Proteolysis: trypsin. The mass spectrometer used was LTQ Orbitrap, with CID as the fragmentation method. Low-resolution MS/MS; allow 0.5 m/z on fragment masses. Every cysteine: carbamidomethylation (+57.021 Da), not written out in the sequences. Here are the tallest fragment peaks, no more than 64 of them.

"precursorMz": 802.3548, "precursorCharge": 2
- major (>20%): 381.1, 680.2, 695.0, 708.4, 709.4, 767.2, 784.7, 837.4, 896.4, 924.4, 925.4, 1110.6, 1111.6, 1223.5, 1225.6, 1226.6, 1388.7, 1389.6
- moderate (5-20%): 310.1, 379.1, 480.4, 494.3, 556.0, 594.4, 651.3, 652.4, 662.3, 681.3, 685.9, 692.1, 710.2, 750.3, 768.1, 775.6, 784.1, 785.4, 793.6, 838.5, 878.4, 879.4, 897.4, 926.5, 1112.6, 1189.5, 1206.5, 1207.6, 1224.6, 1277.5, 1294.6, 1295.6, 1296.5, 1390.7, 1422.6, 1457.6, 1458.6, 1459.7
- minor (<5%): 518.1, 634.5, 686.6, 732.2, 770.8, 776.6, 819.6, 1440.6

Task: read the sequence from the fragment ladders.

The precursor has m/z 802.3548 and charge 2+, which gives a neutral mass of 1602.695 Da.

y ladder as read from the C-terminus, with water plus a proton (19.018) as the base:
y2 310.1: +291.1 = perhaps C(+57.02) + M, or K/Q + Y (order unknown)
y3 381.1: +71.0 = A
y4 480.4: +99.3 = V
y5 594.4: +114.0 = N
y6 651.3: +56.9 = G
y7 708.4: +57.1 = G
y8 837.4: +129.0 = E
y9 924.4: +87.0 = S
y10 1110.6: +186.2 = W
y11 1225.6: +115.0 = D
y12 1388.7: +163.1 = Y
Gap between the last y ion and the whole peptide (MH+): 215.0 = perhaps K/Q + S, or N + T (order unknown)

The b-ion series, read from the N-terminus, with a start of 1.007 (one proton):
b(n) 379.1: +378.1 = residues left unassigned
b(n) 494.3: +115.2 = D
b(n) 680.2: +185.9 = W
b(n) 767.2: +87.0 = S
b(n) 896.4: +129.2 = E
b(n) 1223.5: +327.1 = residues left unassigned
b(n) 1294.6: +71.1 = A
b(n) 1457.6: +163.0 = Y
Interval from the last b ion to the full peptide (MH+ less H2O): 128.1 = K/Q

These singly charged ions give only part of the sequence: (215.0 Da)YDWSEGGNVAY(K/Q).

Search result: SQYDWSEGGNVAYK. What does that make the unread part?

SQ weighs 215.091, for the gap of 215.0.
Its calculated mass is 1602.695 Da, and the precursor gives 1602.695.

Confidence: 99%
Assignments:
* 310.1 = y2
* 381.1 = y3
* 480.4 = y4
* 594.4 = y5
* 651.3 = y6
* 708.4 = y7
* 837.4 = y8
* 924.4 = y9
* 1110.6 = y10
* 556.0 = y10 2+
* 1225.6 = y11
* 1388.7 = y12
* 695.0 = y12 2+
* 379.1 = b3
* 494.3 = b4
* 680.2 = b5
* 767.2 = b6
* 896.4 = b7
* 1223.5 = b11
* 1294.6 = b12
* 1457.6 = b13
* 1207.6 = y11-H2O
* 685.9 = y12-H2O 2+
* 662.3 = b5-H2O
* 750.3 = b6-NH3
* 878.4 = b7-H2O
* 1206.5 = b11-NH3
* 1277.5 = b12-NH3
* 1440.6 = b13-NH3
* 793.6 = parent-H2O 2+
* 681.3 = b5 isotope
* 709.4 = y7 isotope
* 768.1 = b6 isotope
* 838.5 = y8 isotope
* 897.4 = b7 isotope
* 925.4 = y9 isotope
* 1111.6 = y10 isotope
* 1224.6 = b11 isotope
* 1226.6 = y11 isotope
* 1295.6 = b12 isotope
* 1389.6 = y12 isotope